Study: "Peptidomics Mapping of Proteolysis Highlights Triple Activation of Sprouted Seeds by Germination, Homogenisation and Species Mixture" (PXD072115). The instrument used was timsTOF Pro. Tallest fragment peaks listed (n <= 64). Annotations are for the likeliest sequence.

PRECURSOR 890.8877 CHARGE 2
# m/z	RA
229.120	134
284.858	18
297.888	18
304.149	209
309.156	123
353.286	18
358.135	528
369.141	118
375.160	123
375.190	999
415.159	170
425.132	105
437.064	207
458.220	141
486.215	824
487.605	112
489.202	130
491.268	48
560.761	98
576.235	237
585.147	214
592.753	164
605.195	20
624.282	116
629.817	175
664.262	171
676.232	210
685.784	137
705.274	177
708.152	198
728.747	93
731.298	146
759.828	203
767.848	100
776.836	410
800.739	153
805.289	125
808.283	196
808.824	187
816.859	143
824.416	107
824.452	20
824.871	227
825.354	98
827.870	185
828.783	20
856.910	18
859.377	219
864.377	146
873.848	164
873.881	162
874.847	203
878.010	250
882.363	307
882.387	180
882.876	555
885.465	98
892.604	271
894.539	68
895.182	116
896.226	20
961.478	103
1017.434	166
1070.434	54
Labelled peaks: 375.160 -> y3; 489.202 -> y4; 576.235 -> y5; 705.274 -> y6; 1070.434 -> y9; 776.836 -> y13++; 229.120 -> b2; 486.215 -> b4; 824.416 -> b7; 961.478 -> b8; 767.848 -> b13++; 824.871 -> b14++; 358.135 -> y3-NH3; 882.387 -> precursor-NH3++
Leading candidate: VEEQPQLHDESNQNN
Est. probability: 99%
Molecular formula: C71H109N23O31
Mass error: -2.9 ppm
Intensity explained: 29%
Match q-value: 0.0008
Organism: Cicer arietinum
Precursor neutral mass: 1779.761 Da
Cleavage: one end was not made by the enzyme
Order taken from the database: V1-E2, E3-Q4, P5-Q6